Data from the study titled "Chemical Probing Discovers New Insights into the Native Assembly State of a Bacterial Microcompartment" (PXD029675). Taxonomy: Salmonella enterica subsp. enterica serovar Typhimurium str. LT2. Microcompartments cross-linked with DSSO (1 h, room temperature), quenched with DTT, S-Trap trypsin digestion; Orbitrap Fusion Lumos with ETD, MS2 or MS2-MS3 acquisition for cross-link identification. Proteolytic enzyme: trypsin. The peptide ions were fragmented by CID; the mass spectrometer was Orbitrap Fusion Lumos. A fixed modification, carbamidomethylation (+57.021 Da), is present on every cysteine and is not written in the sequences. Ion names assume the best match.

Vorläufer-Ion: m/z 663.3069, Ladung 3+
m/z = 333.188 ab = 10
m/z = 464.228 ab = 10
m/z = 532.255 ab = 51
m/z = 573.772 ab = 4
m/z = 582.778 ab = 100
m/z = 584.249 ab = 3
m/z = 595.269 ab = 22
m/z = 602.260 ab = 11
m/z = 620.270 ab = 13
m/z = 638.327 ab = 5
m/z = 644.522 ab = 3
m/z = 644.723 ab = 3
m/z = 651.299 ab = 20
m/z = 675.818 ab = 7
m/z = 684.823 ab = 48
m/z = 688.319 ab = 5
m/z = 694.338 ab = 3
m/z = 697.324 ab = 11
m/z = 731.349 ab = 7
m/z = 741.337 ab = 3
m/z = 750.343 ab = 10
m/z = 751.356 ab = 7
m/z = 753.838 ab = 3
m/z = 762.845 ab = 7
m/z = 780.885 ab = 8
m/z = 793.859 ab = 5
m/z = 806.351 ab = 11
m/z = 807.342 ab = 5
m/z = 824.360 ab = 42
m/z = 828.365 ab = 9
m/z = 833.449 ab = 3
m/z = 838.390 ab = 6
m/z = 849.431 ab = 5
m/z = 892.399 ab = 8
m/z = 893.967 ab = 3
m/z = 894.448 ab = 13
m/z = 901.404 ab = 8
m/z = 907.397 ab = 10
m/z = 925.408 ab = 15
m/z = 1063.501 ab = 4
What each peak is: 333.188: y3+ | 464.228: y4+ | 595.269: y5+ | 694.338: y6+ | 751.356: y7+ | 838.390: y8+ | 1063.501: y10+ | 532.255: y10++ | 582.778: y11++ | 684.823: y13++ | 750.343: y14++ | 793.859: y15++ | 901.404: y17++ | 620.270: b6+ | 824.360: b8+ | 925.408: b9+ | 573.772: y11-H2O++ | 675.818: y13-H2O++ | 741.337: y14-H2O++ | 892.399: y17-H2O++ | 602.260: b6-H2O+ | 806.351: b8-H2O+ | 907.397: b9-H2O+
Peptide candidates:
* SVNTSMGFTPQSGVMMGTR (99%)
Chemical formula: C81H134N24O28S3
Mass error: +1.4 ppm
Explained intensity: 78%
Bonds covered: 12 of 18
Residues the ladder does not order: S1-V2, N3-T4, G7-F8, P10-Q11, G17-R19